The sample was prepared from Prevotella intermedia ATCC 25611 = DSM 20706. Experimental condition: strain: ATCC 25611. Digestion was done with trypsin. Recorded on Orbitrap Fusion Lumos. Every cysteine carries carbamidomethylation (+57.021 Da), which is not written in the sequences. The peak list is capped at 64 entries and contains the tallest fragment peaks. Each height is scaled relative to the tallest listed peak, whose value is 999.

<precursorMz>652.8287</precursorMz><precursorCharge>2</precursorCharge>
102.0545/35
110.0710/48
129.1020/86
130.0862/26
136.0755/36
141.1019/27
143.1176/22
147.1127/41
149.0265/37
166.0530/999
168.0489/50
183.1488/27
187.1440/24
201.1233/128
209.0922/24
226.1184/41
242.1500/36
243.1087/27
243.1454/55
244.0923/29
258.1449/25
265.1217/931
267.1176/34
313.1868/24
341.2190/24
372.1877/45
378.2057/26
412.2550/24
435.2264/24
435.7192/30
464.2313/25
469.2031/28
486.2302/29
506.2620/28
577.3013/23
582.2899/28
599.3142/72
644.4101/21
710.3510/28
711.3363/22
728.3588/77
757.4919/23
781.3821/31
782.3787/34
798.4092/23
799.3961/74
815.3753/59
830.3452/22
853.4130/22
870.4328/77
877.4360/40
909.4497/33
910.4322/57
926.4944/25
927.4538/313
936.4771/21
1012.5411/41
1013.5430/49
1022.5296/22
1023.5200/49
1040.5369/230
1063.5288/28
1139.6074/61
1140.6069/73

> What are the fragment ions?
- y1, 166.0530
- y2, 265.1217
- y3, 378.2057
- y4, 435.2264
- y5, 506.2620
- y6, 577.3013
- b2, 243.1454
- b3, 372.1877
- b4, 486.2302
- b5, 599.3142
- b6, 728.3588
- b7, 799.3961
- b8, 870.4328
- b8^2, 435.7192
- b9, 927.4538
- b9^2, 464.2313
- b10, 1040.5369
- b11, 1139.6074
- y2-CH4SO, 201.1233
- b2-NH3, 226.1184
- b4-NH3, 469.2031
- b5-NH3, 582.2899
- b6-H2O, 710.3510
- b6-NH3, 711.3363
- b7-H2O, 781.3821
- b8-NH3, 853.4130
- b9-H2O, 909.4497
- b9-NH3, 910.4322
- b10-H2O, 1022.5296
- b10-NH3, 1023.5200
- a10, 1012.5411
- AGI internal, 242.1500
- EN internal, 244.0923
- KE internal, 258.1449
- AAGI internal, 313.1868
- AGIV internal, 341.2190
- immonium E, 102.0545
- a10 isotope, 1013.5430
- b11 isotope, 1140.6069

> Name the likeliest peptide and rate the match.
NKENLEAAGIVM(ox)
ID confidence: 99%

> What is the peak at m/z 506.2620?
Ion y5 is the peak at m/z 506.2620: the last 5 residues (AGIVM), charge 1+.

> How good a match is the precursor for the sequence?
The deviation from the calculated m/z of 652.8294 is -1.0 ppm.

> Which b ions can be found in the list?
b2, b3, b4, b5, b6, b7, b8, b9, b10 and b11.

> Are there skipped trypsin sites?
Cleavage was missed after K2, for a total of 1.